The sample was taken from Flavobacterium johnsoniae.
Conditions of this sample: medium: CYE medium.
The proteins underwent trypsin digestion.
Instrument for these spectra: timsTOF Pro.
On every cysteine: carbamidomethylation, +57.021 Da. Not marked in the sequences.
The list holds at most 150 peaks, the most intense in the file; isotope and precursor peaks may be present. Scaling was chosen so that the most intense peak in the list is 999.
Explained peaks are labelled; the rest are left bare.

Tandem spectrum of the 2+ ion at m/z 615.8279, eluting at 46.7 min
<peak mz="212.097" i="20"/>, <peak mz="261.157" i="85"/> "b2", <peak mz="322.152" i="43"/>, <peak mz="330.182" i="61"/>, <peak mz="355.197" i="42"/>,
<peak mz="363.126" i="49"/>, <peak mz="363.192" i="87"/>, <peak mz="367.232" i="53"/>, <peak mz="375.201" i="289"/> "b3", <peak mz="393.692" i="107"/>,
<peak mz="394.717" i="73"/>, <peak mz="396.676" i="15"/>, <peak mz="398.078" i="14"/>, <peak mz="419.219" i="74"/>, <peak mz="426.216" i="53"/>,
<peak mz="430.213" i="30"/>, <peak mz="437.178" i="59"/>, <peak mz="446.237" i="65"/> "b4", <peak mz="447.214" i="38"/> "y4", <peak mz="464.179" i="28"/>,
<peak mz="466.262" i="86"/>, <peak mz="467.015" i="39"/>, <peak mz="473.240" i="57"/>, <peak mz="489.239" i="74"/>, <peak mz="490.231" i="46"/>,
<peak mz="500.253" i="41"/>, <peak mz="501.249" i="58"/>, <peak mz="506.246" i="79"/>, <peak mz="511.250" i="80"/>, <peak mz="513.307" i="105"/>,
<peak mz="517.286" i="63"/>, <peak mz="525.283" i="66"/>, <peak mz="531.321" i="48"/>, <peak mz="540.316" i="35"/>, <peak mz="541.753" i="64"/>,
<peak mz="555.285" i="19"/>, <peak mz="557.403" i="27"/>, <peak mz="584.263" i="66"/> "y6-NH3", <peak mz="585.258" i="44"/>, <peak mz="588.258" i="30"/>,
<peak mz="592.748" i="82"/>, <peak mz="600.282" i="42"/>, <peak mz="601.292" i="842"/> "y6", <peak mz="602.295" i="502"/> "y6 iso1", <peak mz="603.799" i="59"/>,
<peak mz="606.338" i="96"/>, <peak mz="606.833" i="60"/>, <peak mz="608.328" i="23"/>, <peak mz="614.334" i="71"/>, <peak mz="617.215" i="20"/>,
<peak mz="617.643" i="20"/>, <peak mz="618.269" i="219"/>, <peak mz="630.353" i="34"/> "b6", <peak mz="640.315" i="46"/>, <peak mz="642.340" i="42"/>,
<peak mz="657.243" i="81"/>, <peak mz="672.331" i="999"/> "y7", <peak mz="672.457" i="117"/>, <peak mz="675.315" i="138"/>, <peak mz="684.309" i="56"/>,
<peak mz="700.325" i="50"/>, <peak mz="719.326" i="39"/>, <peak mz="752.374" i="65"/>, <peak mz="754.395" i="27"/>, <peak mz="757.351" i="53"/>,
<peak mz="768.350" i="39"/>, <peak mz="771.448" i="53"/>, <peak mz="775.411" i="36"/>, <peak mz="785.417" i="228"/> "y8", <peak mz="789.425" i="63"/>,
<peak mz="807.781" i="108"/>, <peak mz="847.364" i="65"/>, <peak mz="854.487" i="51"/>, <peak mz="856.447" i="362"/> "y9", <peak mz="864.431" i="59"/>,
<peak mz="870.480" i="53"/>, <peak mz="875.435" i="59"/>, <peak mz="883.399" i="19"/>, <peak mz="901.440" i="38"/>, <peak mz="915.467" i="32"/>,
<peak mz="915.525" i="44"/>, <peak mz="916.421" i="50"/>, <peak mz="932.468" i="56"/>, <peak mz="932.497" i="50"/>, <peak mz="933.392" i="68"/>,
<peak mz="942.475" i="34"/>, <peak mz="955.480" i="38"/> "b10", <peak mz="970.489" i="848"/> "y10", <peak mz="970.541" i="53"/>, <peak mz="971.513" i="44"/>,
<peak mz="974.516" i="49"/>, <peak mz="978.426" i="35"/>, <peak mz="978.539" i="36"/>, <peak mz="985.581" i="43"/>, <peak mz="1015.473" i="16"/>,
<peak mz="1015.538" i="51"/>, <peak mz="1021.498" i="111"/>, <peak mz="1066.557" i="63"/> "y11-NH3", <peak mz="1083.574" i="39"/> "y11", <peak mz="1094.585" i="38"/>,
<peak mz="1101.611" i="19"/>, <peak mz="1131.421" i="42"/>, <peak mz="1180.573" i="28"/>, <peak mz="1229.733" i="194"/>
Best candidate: FLNALAGPNGEK (almost certain, 99%)
Modified residues: none
Formula: C55H87N15O17
Calculated monoisotopic mass: 1229.6404 Da
Matched intensity: 47%
Backbone bonds with an ion: 8 of 11
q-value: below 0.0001